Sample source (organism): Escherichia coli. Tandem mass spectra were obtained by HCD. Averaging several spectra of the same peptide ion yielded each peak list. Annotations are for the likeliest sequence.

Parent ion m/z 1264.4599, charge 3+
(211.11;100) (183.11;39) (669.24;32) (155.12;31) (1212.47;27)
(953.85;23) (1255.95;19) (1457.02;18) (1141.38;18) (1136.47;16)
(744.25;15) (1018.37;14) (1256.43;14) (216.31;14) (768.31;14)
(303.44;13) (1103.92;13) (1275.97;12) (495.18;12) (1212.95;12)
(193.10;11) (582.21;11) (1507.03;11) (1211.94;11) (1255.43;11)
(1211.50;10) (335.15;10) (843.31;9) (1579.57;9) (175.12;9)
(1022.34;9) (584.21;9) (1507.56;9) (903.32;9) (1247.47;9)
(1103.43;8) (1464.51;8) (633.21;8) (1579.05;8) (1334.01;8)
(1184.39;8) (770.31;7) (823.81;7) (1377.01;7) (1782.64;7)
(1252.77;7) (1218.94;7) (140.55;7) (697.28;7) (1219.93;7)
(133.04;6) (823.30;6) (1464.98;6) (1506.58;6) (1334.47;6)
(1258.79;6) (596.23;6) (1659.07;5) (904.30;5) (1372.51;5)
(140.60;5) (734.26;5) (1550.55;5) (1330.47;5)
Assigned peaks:
ion	m/z
y(1) +R	175.12
y(2) +C(+57.02)	335.15
y(3) +C(+57.02)	495.18
y(4) +T	596.23
y(5) +T	697.28
y(12)^2	823.30
y(13)^2 +C(+57.02)	903.32
y(14)^2 +T	953.85
y(15)^2 +E	1018.37
y(17)^2 +GL	1103.43
y(19)^2 +GC(+57.02)	1211.94
y(20)^2 +Q	1275.97
y(22)^2 +SD	1377.01
y(23)^2 +C(+57.02)	1457.02
y(24)^2 +V	1506.58
b(2)-H2O	211.11
precursor-NH3^3	1258.79
int. PSC(+57.02)C(+57.02)Q	633.21
int. PSC(+57.02)C(+57.02)QT	734.26
immonium C(cam)	133.04
y(12)^2+i	823.81
y(17)^2+i	1103.92
Best hit: (+42.01)-VSSC(+57.02)C(+57.02)GSVC(+57.02)SDQGC(+57.02)GLETC(+57.02)C(+57.02)RPSC(+57.02)C(+57.02)QTTC(+57.02)C(+57.02)R
Estimated confidence: firm
Modified residues: acetylation on the N-terminus, carbamidomethylation on C4, carbamidomethylation on C5, carbamidomethylation on C9, carbamidomethylation on C14, carbamidomethylation on C19, carbamidomethylation on C20, carbamidomethylation on C24, carbamidomethylation on C25, carbamidomethylation on C29 and carbamidomethylation on C30
Chemical formula: C137H227N49O57S10
Theoretical neutral mass: 3790.3578 Da
Backbone bonds with an ion: 15 of 30
Order not fixed by the main ion series: V1-S7, S10-D11, G13-C14, G15-L16, C20-Q26